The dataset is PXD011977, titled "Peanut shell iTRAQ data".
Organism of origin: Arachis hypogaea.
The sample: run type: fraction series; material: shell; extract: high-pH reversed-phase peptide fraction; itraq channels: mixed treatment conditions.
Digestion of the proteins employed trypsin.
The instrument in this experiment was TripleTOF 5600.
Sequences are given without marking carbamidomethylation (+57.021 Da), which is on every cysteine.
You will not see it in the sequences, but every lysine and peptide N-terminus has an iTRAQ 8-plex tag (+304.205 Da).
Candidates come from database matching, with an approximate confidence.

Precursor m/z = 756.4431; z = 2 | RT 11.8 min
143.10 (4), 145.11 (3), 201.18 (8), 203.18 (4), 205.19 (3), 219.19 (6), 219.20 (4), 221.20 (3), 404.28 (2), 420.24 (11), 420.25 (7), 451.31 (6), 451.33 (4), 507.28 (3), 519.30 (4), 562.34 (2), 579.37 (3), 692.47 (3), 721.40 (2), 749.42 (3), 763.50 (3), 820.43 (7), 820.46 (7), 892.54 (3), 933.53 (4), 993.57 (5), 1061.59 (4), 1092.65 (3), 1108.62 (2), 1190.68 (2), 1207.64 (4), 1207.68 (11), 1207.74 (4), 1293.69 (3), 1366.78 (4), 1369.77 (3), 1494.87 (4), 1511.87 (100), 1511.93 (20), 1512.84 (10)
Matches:
* DVTEAIQK 99%
Modified residues: only the fixed ones
Precursor mass error: -6.6 ppm
Explained intensity: 51%
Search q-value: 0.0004
Observed mass: 1510.872 Da
Peak annotations: 420.24 is b1, 519.30 is b2, 562.34 is y2-NH3, 579.37 is y2, 692.47 is y3, 763.50 is y4, 820.43 is b5, 892.54 is y5, 933.53 is b6, 1061.59 is b7, 1092.65 is y7, 1511.87 is precursor